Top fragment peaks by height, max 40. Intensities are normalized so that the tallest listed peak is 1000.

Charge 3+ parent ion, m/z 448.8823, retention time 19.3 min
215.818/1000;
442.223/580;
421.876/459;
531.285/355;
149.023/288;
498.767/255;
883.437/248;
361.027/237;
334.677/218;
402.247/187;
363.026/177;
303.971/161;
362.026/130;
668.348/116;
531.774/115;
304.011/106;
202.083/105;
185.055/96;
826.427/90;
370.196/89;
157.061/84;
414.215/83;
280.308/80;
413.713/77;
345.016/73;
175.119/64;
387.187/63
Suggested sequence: SNM[Oxidation]LGSAHEVQR
ID confidence: confident
PTMs: oxidation on M3; Chemical formula: C53H89N19O20S; Theoretical neutral mass: 1343.6252 Da; Precursor error: -0.1 ppm; Explained intensity: 43%; From protein: Spectrin alpha chain, non-erythrocytic 1 (sptan1, A0A8M9PQF2); Position in protein: 1229-1240; Measured neutral mass: 1343.625 Da; Order not fixed by the main ion series: S1-N2, V10-Q11
Marked peaks:
215.818/1000 ?;
442.223/580 y8^2;
421.876/459 ?;
531.285/355 y4;
149.023/288 ?;
498.767/255 y9^2;
883.437/248 y8;
361.027/237 ?;
334.677/218 y5^2;
402.247/187 y3;
363.026/177 ?;
303.971/161 ?;
362.026/130 ?;
668.348/116 y5;
531.774/115 ?;
304.011/106 ?;
202.083/105 b2;
185.055/96 b2-17;
826.427/90 ?;
370.196/89 y6^2;
157.061/84 ?;
414.215/83 ?;
280.308/80 ?;
413.713/77 y7^2;
345.016/73 ?;
175.119/64 y1;
387.187/63 ?

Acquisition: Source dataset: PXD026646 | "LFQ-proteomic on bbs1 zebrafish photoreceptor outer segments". The sample was taken from Danio rerio. Recorded for this sample: material: photoreceptor outer segments (retina); genotype: bbs1 knockout; time: adult, 5 months; extract: sucrose gradient enriched outer segments. The proteins underwent trypsin digestion. Peptides were fragmented with HCD and the spectra were recorded on Q Exactive HF.